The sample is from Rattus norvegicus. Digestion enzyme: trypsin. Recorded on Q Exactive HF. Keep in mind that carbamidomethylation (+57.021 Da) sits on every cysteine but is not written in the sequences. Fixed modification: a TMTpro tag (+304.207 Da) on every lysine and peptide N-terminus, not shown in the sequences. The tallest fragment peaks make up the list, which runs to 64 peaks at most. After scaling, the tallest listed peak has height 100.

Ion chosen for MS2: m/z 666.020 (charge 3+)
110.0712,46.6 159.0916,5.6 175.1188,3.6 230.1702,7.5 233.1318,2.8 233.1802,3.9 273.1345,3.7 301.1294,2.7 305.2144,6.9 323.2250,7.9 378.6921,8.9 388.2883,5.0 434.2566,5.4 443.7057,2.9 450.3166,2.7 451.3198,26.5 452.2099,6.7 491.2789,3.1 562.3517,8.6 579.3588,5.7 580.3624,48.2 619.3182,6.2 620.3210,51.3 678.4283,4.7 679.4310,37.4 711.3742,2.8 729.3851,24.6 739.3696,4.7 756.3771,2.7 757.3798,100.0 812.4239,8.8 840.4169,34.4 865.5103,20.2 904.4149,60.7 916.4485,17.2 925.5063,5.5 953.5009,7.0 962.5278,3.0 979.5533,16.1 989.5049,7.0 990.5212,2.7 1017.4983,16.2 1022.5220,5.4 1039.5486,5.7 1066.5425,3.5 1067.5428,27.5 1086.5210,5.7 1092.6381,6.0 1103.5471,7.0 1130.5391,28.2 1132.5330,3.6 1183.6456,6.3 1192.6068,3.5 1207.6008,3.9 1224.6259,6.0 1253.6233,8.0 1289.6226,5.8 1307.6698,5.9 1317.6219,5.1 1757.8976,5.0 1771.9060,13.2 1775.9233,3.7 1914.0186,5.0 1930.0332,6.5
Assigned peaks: 451.3198 is y1 +K; 580.3624 is y2 +E; 679.4310 is y3 +V; 865.5103 is y4 +W; 979.5533 is y5 +N; 1092.6381 is y6 +I; 434.2566 is b1 +E; 491.2789 is b2 +G; 620.3210 is b3 +E; 757.3798 is b4 +H; 904.4149 is b5 +M[Oxidation]; 1017.4983 is b6 +I; 1317.6219 is b8 +NW; 562.3517 is y2-H2O; 962.5278 is y5-NH3; 739.3696 is b4-H2O; 840.4169 is b5-CH4SO; 443.7057 is b5-H2O^2; 953.5009 is b6-CH4SO; 1067.5428 is b7-CH4SO; 1253.6233 is b8-CH4SO; 729.3851 is a4; 989.5049 is a6; 1289.6226 is a8; 273.1345 is int NW-CO; 301.1294 is int NW; 110.0712 is imm H; 159.0916 is imm W; 305.2144 is cleaved tag
Proposed sequence: EGEHM[Oxidation]INWVEK, 0.99
Mods: oxidation on M5
Share of listed intensity explained: 73%
Bonds covered: 10 of 10
Measured neutral mass: 1995.038 Da